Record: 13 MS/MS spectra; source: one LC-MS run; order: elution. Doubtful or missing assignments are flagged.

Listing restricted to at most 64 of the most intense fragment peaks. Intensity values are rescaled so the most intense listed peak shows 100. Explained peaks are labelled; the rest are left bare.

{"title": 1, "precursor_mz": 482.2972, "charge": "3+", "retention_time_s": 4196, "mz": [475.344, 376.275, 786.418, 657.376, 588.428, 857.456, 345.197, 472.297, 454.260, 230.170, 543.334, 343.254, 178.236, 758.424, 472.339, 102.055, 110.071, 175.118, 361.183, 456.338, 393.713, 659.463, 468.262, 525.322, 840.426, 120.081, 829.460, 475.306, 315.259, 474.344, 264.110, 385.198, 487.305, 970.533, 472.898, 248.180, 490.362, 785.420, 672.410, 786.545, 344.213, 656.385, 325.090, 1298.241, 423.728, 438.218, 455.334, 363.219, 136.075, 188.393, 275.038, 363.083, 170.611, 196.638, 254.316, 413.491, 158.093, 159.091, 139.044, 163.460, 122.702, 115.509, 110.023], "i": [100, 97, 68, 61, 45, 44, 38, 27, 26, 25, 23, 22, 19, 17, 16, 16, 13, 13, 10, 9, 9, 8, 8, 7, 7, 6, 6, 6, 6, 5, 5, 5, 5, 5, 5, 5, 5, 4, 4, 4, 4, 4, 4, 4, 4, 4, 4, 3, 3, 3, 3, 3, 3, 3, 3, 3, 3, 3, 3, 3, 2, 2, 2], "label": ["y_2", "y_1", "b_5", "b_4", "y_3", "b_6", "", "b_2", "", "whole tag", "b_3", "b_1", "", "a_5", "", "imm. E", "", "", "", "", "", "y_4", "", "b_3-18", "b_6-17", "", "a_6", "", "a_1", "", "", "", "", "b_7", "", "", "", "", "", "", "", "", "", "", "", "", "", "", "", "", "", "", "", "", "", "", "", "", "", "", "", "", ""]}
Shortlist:
* [+229.1629]-IEANEALVK[+229.1629]: secure
Calculated mass: 1443.8703 Da
Intensity explained: 66%
Taxon: Felis catus
Residues the ladder does not order: none

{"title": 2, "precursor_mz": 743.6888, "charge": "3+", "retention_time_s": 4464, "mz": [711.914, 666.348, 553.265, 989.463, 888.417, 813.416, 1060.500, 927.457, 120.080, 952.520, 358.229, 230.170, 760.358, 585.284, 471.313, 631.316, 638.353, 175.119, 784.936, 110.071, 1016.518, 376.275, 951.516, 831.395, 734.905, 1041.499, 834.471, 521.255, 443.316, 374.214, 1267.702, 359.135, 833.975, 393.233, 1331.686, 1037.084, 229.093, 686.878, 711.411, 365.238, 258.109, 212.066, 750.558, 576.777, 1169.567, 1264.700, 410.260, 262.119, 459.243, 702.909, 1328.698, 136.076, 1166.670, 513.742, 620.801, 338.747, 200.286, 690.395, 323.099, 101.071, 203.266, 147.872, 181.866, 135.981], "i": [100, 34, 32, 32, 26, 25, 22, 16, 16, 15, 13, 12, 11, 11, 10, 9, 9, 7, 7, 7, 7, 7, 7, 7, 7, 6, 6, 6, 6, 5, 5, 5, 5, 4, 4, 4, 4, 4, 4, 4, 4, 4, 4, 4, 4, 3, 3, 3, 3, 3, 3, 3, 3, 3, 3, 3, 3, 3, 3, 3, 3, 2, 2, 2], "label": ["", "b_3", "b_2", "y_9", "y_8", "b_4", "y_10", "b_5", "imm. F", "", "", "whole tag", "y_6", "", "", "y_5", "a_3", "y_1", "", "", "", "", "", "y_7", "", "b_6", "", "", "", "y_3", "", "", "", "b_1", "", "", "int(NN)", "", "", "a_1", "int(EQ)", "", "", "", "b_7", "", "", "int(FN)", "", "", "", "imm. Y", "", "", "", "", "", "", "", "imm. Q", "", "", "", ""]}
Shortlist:
* [+229.1629]-YC[+57.0215]LFNNQATGAEQEAQR: secure
Calculated mass: 2228.0483 Da
Intensity explained: 50%
Taxon: Felis catus
Residues the ladder does not order: Q13-E14, A15-Q16

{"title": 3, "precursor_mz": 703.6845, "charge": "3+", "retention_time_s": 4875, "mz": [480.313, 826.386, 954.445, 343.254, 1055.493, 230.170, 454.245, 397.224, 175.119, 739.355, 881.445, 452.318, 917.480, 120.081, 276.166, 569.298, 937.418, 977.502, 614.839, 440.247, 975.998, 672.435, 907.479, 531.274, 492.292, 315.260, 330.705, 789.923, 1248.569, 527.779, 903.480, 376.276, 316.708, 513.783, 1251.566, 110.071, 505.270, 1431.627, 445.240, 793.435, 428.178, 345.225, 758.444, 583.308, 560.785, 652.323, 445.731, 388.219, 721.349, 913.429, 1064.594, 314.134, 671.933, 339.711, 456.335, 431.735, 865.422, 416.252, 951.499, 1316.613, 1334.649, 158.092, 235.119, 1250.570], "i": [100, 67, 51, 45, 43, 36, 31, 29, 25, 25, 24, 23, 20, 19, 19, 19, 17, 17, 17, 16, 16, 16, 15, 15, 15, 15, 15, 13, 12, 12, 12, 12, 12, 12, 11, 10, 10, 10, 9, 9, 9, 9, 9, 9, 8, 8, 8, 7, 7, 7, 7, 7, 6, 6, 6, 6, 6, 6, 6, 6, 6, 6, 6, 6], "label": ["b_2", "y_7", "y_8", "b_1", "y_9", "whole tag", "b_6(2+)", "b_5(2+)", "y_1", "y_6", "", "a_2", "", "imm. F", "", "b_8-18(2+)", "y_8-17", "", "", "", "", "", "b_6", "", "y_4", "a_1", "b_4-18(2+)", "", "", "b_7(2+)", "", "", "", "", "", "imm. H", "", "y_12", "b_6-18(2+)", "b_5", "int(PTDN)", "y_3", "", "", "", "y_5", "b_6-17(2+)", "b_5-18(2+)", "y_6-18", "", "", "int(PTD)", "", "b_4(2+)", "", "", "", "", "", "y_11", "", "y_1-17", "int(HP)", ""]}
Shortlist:
* [+229.1629]-LHPTDNFTQSSC[+57.0215]FGLR: secure
Calculated mass: 2108.0312 Da
Intensity explained: 68%
Taxon: Felis catus
Residues the ladder does not order: P3-T4, G14-L15

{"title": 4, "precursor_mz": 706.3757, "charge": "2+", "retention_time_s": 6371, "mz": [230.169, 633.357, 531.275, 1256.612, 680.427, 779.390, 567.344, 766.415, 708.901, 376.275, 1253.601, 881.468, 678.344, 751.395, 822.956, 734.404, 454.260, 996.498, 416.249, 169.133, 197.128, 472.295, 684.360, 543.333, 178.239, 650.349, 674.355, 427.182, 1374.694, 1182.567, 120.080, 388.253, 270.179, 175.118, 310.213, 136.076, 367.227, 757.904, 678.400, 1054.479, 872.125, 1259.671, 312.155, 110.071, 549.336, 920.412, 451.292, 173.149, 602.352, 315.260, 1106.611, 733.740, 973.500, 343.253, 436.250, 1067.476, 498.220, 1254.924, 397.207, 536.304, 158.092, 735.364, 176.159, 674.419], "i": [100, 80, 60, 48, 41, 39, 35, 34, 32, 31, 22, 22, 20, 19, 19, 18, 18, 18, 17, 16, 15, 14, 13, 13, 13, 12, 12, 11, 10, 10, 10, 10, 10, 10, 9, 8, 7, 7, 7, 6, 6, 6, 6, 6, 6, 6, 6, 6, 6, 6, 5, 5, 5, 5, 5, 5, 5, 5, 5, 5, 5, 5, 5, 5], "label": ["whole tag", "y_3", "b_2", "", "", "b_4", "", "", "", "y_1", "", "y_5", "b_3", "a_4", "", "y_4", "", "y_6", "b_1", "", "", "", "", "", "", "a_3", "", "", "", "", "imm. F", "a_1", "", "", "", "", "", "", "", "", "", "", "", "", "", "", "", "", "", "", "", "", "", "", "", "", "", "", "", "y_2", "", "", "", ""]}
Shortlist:
* [+229.1629]-WDFTPC[+57.0215]K[+229.1629]: secure
Calculated mass: 1410.7372 Da
Intensity explained: 45%
Taxon: Felis catus
Residues the ladder does not order: none

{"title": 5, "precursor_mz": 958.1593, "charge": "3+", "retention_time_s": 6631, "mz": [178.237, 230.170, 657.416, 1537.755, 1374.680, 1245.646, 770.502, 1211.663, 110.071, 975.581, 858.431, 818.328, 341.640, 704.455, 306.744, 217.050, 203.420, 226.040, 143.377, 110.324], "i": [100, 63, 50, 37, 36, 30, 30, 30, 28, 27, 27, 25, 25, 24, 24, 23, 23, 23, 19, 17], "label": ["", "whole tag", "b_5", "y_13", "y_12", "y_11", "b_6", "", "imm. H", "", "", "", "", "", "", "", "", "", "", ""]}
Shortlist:
* [+229.1629]-ISGVALHDQGQYEC[+57.0215]QAVNIIGSQR: uncertain

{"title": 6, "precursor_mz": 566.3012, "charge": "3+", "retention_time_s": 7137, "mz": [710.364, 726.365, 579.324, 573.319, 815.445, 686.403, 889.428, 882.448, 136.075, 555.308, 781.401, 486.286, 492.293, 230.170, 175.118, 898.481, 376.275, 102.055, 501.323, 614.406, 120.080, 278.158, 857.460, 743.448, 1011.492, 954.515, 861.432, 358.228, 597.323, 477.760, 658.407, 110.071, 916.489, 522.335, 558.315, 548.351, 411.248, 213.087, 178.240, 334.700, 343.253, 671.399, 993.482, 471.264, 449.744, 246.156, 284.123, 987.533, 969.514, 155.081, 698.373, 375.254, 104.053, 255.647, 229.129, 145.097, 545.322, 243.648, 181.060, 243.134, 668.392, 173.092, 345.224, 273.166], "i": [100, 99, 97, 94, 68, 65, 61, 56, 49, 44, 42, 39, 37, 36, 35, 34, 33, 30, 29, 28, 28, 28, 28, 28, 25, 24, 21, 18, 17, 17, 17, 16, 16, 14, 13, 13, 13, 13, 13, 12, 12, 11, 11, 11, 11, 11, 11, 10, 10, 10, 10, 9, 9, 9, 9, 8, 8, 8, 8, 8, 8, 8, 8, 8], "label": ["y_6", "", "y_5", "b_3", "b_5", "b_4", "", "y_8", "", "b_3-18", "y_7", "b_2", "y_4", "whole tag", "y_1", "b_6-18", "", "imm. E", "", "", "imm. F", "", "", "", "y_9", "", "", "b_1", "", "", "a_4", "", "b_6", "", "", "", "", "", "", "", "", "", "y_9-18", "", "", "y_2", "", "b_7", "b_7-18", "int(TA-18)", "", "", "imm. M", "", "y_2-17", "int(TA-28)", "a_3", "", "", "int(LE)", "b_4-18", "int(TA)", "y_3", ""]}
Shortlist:
* [+229.1629]-QQSLETAMSFVAR: secure
Calculated mass: 1695.8817 Da
Intensity explained: 60%
Taxon: Felis catus
Residues the ladder does not order: none

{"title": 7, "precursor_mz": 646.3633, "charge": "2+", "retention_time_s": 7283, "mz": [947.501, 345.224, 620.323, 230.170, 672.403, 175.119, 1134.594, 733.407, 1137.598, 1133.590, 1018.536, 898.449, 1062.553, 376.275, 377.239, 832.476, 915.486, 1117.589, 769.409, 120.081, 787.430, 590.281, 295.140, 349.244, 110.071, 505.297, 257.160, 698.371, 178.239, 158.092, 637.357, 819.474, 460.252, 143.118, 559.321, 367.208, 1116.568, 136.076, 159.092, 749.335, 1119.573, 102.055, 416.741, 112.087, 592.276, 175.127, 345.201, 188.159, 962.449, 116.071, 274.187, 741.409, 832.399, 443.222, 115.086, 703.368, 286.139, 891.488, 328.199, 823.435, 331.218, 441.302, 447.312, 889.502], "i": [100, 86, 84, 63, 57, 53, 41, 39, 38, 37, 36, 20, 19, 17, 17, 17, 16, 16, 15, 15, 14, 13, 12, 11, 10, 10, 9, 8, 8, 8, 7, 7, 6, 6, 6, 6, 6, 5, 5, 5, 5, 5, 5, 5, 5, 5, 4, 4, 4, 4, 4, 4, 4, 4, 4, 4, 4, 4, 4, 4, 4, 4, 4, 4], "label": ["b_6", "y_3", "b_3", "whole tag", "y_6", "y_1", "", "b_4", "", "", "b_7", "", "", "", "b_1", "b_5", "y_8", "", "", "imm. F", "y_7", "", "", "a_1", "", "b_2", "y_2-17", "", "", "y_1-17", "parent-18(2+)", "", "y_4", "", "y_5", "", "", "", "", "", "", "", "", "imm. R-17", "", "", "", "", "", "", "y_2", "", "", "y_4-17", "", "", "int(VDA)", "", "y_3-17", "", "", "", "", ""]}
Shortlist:
* [+229.1629]-FQDLVDAVR: secure
Calculated mass: 1290.7135 Da
Intensity explained: 64%
Taxon: Felis catus
Residues the ladder does not order: none

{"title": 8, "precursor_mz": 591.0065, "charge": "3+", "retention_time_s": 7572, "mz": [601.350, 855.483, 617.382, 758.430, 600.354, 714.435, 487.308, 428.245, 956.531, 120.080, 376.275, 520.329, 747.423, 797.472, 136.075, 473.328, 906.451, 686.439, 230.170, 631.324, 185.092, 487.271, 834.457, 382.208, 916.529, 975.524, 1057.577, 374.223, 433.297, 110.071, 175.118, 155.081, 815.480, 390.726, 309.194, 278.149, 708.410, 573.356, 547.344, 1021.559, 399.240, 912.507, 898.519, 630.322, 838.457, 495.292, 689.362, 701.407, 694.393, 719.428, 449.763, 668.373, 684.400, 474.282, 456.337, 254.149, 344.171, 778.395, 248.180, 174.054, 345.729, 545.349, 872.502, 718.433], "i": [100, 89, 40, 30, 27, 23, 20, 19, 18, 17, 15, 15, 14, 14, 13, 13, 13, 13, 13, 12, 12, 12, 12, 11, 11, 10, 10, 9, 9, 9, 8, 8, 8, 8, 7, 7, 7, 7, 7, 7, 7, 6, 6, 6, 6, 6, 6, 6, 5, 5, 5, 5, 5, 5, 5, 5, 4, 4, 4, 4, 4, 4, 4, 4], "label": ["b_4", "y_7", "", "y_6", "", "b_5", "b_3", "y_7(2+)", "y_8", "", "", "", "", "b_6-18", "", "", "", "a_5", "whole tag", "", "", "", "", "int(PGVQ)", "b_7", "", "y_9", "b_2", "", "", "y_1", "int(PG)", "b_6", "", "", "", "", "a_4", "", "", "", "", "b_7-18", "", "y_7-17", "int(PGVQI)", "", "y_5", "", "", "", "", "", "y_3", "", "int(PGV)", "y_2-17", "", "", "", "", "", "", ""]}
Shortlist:
* [+229.1629]-GSLNITTPGVQIWR: secure
Calculated mass: 1769.9991 Da
Intensity explained: 55%
Taxon: Felis catus
Residues the ladder does not order: G1-S2, V10-Q11, I12-W13

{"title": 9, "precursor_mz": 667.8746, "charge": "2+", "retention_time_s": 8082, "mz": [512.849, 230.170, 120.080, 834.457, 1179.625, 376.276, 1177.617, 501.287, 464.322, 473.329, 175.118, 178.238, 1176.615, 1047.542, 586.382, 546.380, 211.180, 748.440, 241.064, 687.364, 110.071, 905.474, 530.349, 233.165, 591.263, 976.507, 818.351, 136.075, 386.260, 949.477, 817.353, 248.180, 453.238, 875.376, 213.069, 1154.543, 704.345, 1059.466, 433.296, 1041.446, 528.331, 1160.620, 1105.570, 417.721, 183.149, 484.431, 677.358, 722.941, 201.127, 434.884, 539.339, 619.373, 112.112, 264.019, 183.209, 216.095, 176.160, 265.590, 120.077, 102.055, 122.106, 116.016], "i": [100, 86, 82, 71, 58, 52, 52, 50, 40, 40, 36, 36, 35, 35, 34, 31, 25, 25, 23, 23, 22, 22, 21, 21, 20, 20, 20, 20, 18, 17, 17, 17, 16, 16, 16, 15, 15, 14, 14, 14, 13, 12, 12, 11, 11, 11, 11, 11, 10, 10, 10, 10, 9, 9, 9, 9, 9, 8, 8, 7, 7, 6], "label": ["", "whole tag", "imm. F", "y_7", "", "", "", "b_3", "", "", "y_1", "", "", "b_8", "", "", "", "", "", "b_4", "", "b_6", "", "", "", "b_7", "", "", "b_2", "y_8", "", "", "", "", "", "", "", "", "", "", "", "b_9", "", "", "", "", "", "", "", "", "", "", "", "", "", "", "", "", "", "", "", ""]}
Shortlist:
* [+229.1629]-GVDWFAAAIR: secure
Calculated mass: 1333.7346 Da
Intensity explained: 31%
Residues the ladder does not order: G1-V2, F5-A6

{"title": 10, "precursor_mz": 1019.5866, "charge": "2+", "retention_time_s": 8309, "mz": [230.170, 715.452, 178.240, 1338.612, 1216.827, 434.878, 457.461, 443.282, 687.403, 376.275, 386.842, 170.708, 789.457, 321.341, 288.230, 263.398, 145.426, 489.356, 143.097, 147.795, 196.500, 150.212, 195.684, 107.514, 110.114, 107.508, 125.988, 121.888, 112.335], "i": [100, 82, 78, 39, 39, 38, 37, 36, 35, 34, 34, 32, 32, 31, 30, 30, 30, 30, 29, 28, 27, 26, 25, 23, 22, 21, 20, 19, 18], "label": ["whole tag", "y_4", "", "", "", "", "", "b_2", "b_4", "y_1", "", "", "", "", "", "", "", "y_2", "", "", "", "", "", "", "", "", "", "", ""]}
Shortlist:
* [+229.1629]-VNMITASYITPELK[+229.1629]: probable
Calculated mass: 2037.1586 Da
Intensity explained: 31%
Taxon: Felis catus
Residues the ladder does not order: V1-N2, M3-I4, T5-T10, P11-E12

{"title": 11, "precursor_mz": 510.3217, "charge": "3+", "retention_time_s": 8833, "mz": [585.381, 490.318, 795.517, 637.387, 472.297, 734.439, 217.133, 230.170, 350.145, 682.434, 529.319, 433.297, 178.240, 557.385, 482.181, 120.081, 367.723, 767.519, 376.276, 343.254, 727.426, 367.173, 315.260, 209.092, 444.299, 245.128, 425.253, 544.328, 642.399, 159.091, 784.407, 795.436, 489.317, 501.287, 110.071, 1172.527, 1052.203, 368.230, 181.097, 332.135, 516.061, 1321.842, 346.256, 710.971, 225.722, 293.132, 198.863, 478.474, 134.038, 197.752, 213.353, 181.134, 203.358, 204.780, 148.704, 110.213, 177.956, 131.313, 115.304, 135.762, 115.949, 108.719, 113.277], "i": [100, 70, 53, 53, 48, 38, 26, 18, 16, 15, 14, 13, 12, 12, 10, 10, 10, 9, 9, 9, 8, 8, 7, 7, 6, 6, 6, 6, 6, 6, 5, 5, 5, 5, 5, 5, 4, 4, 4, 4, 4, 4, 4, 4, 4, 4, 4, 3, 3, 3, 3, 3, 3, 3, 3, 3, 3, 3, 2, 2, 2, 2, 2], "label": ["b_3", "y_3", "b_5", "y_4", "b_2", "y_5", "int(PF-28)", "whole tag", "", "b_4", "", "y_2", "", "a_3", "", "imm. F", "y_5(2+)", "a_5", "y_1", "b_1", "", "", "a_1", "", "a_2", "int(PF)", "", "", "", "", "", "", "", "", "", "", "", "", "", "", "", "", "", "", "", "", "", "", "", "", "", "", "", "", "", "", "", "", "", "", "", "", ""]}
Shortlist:
* [+229.1629]-IEIPLPFGGK[+229.1629]: secure
Calculated mass: 1527.9430 Da
Intensity explained: 70%
Taxon: Felis catus
Residues the ladder does not order: none

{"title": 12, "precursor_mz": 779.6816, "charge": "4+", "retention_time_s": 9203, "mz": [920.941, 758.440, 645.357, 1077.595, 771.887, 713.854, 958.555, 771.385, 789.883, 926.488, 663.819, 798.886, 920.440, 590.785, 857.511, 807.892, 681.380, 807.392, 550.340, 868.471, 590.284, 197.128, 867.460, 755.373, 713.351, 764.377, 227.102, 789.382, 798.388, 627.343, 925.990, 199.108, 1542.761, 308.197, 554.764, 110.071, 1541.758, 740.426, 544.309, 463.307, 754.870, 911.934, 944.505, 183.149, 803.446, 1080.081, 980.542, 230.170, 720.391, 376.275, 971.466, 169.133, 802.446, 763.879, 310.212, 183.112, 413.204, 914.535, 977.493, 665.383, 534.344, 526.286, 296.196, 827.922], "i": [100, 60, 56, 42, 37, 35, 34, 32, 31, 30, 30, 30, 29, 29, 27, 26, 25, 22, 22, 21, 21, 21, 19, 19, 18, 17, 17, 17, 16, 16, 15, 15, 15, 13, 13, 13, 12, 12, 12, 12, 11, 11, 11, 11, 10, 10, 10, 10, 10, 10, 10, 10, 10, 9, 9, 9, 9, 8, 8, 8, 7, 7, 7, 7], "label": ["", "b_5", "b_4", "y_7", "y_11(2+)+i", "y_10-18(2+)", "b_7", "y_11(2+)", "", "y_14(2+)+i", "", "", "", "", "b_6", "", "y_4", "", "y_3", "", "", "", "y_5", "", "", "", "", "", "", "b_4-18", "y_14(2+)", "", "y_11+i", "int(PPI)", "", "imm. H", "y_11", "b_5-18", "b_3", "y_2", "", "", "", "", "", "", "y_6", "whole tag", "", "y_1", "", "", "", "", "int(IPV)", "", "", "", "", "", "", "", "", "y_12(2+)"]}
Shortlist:
* [+229.1629]-AGWTIVTPPIPVIPDDHPLWMSSK[+229.1629]: secure
Calculated mass: 3114.6982 Da
Intensity explained: 47%
Residues the ladder does not order: A1-W3, P8-I10, P11-V12, P14-H17

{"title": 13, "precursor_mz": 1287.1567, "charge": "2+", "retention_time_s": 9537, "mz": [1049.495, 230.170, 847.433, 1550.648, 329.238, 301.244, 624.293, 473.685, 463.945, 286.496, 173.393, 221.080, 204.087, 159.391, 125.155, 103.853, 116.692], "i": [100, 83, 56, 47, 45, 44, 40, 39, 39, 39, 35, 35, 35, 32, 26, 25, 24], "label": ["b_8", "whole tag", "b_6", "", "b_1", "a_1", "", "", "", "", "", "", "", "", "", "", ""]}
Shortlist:
* [+229.1629]-VTSTNDSDPWWAAFSGVFK[+229.1629]: uncertain

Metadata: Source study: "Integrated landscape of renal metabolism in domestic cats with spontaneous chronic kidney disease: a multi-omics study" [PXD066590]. This one is from Felis catus. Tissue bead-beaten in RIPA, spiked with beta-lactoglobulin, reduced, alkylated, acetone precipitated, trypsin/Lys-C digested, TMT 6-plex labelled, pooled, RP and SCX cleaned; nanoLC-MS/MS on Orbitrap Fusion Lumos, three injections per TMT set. Experimental condition: material: kidney medulla. Proteins were proteolysed with trypsin. The instrument in this experiment was Orbitrap Fusion Lumos.